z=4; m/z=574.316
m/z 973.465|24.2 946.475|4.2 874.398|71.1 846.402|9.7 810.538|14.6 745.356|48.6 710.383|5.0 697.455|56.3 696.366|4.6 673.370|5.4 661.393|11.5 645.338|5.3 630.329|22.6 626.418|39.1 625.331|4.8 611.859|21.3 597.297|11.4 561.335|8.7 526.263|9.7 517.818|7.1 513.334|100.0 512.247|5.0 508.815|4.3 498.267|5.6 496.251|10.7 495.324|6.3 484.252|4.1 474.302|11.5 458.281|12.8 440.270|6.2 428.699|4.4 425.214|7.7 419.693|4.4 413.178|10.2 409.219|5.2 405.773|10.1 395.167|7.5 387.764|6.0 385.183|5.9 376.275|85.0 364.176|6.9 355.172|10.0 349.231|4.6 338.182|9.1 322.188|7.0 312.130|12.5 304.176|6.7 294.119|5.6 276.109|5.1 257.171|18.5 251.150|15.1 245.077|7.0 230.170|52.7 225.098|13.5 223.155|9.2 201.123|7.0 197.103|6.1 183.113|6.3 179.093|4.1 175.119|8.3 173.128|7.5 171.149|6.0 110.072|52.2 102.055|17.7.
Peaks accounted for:
376.28,y1+
513.33,y2+
257.17,y2++
626.42,y3+
697.46,y4+
349.23,y4++
810.54,y5+
405.77,y5++
474.30,y6++
517.82,y7++
561.34,y8++
611.86,y9++
661.39,y10++
458.28,b1+
630.33,b3+
745.36,b4+
874.40,b5+
973.47,b6+
495.32,y2-H2O+
508.82,y7-H2O++
364.18,b4-H2O++
428.70,b5-H2O++
846.40,a5+
173.13,int(VT-CO)
183.11,int(VT-H2O)
197.10,int(SH-CO)
201.12,int(VT)
223.16,int(HL-CO)
225.10,int(SH)
245.08,int(DE)
251.15,int(HL)
294.12,int(SSH-H2O)
312.13,int(SSH)
322.19,int(HLA)
338.18,int(SHL)
409.22,int(SHLA)
413.18,int(TSSH)
425.21,int(SSHL)
102.06,immonium E
110.07,immonium H
230.17,tag ion
Possible identities:
  [TMT6plex]-K[Succinyl]GDDEVVTSSHLAIHK[TMT6plex]: 90%
Mods: a TMT 6/10/11-plex tag on the N-terminus, succinylation on K1 and a TMT 6/10/11-plex tag on K16 | Calculated mass: 2293.2320 Da | Explained intensity: 85% | Bond coverage: 14 of 15 | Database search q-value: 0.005 | Protein's organism: Mus musculus

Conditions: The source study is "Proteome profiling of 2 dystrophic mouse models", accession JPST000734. Biological source: Mus musculus. The sample: strain: C57BL/6 background; material: tibialis anterior muscle; health: mixed: healthy and Duchenne muscular dystrophy models; multiplexed genotypes: wild type, mdx, mdx52 (3 mice each); fraction: IEF fraction 72. Digestion enzyme: trypsin. The instrument in this experiment was Q Exactive; ions were fragmented by HCD.